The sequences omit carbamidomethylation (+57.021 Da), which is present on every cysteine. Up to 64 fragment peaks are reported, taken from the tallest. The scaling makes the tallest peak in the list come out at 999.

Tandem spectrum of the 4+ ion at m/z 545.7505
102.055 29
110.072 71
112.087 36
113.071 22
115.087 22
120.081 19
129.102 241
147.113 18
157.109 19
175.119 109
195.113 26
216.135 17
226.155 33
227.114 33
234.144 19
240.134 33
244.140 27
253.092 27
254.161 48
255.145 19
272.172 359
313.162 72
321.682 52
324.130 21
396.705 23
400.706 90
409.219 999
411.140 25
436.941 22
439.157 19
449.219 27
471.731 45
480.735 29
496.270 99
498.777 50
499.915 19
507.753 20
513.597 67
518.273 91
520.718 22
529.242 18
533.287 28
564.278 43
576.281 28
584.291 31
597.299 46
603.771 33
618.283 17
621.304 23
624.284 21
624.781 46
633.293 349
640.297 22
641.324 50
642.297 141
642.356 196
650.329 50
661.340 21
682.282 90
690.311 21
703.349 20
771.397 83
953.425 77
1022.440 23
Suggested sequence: SRS(+79.97)PNRFDAHDPRYEPR, very strong
Mass error: +0.9 ppm
Backbone bonds with an ion: 7 of 16
Protein's organism: Homo sapiens
Measured neutral mass: 2178.973 Da
Stretches of unproven order: S1-R2, P4-D8, A9-D11, P12-R13, Y14-E15
Ion assignments:
Imm-E	102.06
Imm-H	110.07
Imm-R-NH3	112.09
Imm-F	120.08
y1-H2O	157.11
y1	175.12
b2-NH3	227.11
b2	244.14
HD internal	253.09
y2-H2O	254.16
y2-NH3	255.15
y2	272.17
b3-H3PO4	313.16
DAH internal	324.13
y6-NH3^2	400.71
y6^2	409.22
b3	411.14
DAHD internal	439.16
RYE internal	449.22
b8-H3PO4^2	471.73
b8^2	520.72
y4	564.28
b11-H3PO4^2	633.29
b11^2	682.28
y5-NH3	703.35

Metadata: The sample originates from Homo sapiens. Conditions of this sample: material: cultured cells (cell line). The instrument in this experiment was Q Exactive HF.